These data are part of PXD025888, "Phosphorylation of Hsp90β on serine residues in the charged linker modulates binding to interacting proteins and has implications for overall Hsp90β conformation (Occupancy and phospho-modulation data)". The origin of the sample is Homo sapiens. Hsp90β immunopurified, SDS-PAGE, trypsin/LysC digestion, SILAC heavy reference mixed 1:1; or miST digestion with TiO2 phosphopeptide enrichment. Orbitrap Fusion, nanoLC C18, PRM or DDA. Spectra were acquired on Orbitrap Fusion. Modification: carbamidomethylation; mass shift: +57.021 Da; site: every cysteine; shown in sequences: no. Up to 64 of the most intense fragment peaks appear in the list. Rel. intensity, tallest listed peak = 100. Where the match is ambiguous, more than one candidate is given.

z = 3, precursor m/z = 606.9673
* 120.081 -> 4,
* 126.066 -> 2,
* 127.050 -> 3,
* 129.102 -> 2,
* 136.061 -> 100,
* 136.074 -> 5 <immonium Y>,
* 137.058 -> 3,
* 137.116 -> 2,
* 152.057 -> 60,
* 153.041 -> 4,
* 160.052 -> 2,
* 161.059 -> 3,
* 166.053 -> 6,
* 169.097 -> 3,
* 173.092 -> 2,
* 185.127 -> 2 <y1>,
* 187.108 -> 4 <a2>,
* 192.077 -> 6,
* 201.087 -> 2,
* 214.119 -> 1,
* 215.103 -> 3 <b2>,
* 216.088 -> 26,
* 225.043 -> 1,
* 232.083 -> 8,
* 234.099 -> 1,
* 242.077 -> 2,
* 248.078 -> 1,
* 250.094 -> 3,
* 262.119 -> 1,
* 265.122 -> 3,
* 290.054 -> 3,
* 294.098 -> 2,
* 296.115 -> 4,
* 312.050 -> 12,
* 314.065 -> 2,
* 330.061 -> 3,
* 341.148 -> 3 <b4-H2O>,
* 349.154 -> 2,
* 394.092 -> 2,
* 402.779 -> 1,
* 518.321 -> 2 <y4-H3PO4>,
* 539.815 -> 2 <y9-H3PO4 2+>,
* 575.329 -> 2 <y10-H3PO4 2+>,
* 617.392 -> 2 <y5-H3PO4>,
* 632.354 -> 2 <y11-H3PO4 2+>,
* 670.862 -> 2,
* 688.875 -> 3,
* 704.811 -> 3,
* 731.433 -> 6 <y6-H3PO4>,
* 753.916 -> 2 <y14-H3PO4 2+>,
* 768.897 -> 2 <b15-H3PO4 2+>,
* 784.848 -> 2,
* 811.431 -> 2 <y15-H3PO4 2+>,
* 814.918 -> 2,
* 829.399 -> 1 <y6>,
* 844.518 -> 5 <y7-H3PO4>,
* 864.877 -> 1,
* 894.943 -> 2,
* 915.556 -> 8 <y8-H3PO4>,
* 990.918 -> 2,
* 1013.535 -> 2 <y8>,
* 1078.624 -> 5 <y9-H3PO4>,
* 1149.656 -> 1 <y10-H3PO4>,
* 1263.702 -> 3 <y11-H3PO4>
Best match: VDGSVNAYAINVS[Phospho]QK[Label:13C(6)15N(2)]R[Label:13C(6)15N(4)]
Estimated confidence: 99%
Error: +0.5 ppm | Source protein: U4/U6.U5 small nuclear ribonucleoprotein 27 kDa protein (SNRNP27, Q8WVK2) | Residues: 120-135 | Species: Homo sapiens